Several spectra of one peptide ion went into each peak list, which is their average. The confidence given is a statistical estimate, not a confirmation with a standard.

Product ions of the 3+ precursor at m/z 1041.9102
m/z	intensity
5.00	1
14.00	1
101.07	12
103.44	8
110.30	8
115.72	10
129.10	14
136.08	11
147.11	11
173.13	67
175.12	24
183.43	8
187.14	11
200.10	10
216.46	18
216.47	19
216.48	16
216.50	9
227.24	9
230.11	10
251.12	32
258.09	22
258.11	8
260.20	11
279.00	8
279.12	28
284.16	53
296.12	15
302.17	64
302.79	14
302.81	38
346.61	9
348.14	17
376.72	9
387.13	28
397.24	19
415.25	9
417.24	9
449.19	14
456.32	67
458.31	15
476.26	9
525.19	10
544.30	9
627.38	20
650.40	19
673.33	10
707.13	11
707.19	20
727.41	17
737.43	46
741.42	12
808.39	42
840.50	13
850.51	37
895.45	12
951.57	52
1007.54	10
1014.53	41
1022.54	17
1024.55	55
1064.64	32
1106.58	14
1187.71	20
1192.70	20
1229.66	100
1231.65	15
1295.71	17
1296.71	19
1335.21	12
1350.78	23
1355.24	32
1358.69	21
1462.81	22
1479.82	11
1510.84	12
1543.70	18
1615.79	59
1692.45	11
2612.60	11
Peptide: TVTLPLGAHAILNNTQEGTQLTISGHPVLK
Confidence: 0.90
Could also be: none in contention
Calculated monoisotopic mass: 3122.7088 Da | Cleavages seen: 14 of 29 | Order not shown by the fragments: T1-T3, P5-L12, N13-Q16, G18-T19, G25-H26, P27-V28
Ions assigned:
101.07 → imm(Q)
129.10 → y1-H2O
147.11 → y1
173.13 → a2
260.20 → y2
284.16 → b3-H2O
302.17 → b3
397.24 → b4-H2O
415.25 → b4
417.24 → y8-NH3++
456.32 → y4
476.26 → int PLGAH
650.40 → y6
737.43 → y7
850.51 → y8
951.57 → y9
1064.64 → y10
1187.71 → b12
1192.70 → y11
1350.78 → y13
1355.24 → y26++
1462.81 → y14-NH3
1479.82 → y14

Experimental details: Sample species: Escherichia coli. Dissociation method: HCD.